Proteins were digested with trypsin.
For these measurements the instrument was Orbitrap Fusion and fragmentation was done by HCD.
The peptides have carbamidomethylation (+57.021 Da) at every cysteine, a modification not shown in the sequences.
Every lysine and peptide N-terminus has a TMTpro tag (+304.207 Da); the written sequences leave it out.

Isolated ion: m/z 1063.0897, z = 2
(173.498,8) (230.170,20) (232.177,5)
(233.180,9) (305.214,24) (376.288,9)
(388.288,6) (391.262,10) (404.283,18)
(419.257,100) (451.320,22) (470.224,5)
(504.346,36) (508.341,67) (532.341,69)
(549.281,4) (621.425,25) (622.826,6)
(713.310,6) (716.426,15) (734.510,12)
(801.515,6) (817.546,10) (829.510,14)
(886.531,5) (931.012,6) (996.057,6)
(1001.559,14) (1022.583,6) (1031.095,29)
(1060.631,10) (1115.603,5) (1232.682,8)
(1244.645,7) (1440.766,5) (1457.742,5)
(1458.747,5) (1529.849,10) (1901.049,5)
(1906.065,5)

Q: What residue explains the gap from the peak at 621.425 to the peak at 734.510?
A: A gap of 113.085 fits leucine or isoleucine (L/I), residue mass 113.084.

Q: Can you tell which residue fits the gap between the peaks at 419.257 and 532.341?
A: Gap 113.084: leucine or isoleucine (L/I), residue mass 113.084.

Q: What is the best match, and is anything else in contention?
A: NLPSLGDNEM(ox)LIGK
Certainty: 0.99

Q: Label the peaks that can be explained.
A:
305.214 cleaved tag
391.262 a1
419.257 b1
451.320 y1
470.224 PSLGD internal
504.346 a2
508.341 y2
532.341 b2
621.425 y3
716.426 b4
734.510 y4
801.515 a5
817.546 y5-CH4SO
829.510 b5
886.531 b6
1001.559 b7
1031.095 prec-CH4SO^2
1060.631 y7-CH4SO
1115.603 b8
1232.682 y9-CH4SO
1244.645 b9
1440.766 b11-CH4SO
1529.849 y12-CH4SO

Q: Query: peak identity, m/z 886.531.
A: Assignment for m/z 886.531: b6, i.e. the first 6 residues (NLPSLG), charge 1+.

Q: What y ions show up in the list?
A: y1, y2, y3 and y4.

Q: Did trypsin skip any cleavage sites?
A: No.

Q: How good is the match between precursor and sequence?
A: Computed m/z 1063.0946, giving -4.6 ppm error.